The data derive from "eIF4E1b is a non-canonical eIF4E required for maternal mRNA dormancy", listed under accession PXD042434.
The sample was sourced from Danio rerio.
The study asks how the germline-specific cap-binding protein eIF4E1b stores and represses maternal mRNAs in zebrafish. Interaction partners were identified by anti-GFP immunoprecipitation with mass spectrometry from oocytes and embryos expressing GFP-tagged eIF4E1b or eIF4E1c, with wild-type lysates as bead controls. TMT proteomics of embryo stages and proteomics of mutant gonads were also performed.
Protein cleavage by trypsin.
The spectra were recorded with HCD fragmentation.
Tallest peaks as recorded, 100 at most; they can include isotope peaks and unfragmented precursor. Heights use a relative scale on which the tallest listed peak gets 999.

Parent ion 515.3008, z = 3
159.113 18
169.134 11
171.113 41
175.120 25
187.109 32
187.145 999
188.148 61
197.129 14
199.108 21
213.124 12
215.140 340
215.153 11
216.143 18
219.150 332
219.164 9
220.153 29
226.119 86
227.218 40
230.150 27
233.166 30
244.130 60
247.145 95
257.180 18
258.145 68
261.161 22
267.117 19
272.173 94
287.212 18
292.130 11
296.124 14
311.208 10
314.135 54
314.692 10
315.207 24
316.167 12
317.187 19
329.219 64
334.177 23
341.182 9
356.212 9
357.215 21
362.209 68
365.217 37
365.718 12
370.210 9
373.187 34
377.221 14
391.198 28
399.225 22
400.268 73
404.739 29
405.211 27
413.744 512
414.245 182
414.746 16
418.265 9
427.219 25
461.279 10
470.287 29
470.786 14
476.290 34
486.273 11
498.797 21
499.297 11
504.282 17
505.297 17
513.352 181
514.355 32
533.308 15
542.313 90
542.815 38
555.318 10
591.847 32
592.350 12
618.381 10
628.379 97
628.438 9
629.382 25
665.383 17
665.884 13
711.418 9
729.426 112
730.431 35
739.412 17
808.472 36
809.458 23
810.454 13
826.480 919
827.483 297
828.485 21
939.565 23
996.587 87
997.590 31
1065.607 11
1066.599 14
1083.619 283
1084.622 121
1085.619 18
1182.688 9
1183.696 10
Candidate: TLFVSGLPTDIKPR
P(correct): 99%
Modified residues: none
Share of listed intensity explained: 92%
Bond coverage: 12 of 13
Source protein: RNA binding protein (rbpms2b, Q7ZUL7)
Position in protein: 21-34
Identified fragments: internal-VS-CO (159.113), internal-GL (171.113), y1 (175.120), internal-VS (187.109), a2 (187.145), a2 isotope (188.148), b2-H2O (197.129), internal-PT (199.108), b2 (215.140), b2 isotope (216.143), internal-FV-CO (219.150), internal-FV-CO isotope (220.153), internal-VSG-H2O (226.119), internal-LF-CO (233.166), internal-VSG (244.130), internal-FV (247.145), y4++ (257.180), internal-SGL (258.145), internal-LF (261.161), y2 (272.173), internal-PTD-H2O (296.124), internal-PTD (314.135), y5++ (314.692), internal-FVS-H2O (316.167), internal-FVS (334.177), y6-H2O++ (356.212), internal-DIK (357.215), b3 (362.209), y6++ (365.217), y6++ isotope (365.718), internal-FVSG (391.198), y3 (400.268), y7-H2O++ (404.739), y7++ (413.744), y7++ isotope (414.245), y7++ 2nd isotope (414.746), internal-LPTD (427.219), b4 (461.279), y8++ (470.287), y8++ isotope (470.786), y9++ (498.797), y9++ isotope (499.297), y4 (513.352), y4 isotope (514.355), y10-H2O++ (533.308), y10++ (542.313), y10++ isotope (542.815), internal-PTDIK (555.318), y11++ (591.847), y11++ isotope (592.350), y5 (628.379), y5 isotope (629.382), y12++ (665.383), y12++ isotope (665.884), y6-H2O (711.418), y6 (729.426), y6 isotope (730.431), y7-H2O (808.472), y7-NH3 (809.458), y7 (826.480), y7 isotope (827.483), y7 2nd isotope (828.485), y8 (939.565), y9 (996.587), y9 isotope (997.590), y10-H2O (1065.607), y10-NH3 (1066.599), y10 (1083.619), y10 isotope (1084.622), y10 2nd isotope (1085.619), y11 (1182.688), y11 isotope (1183.696)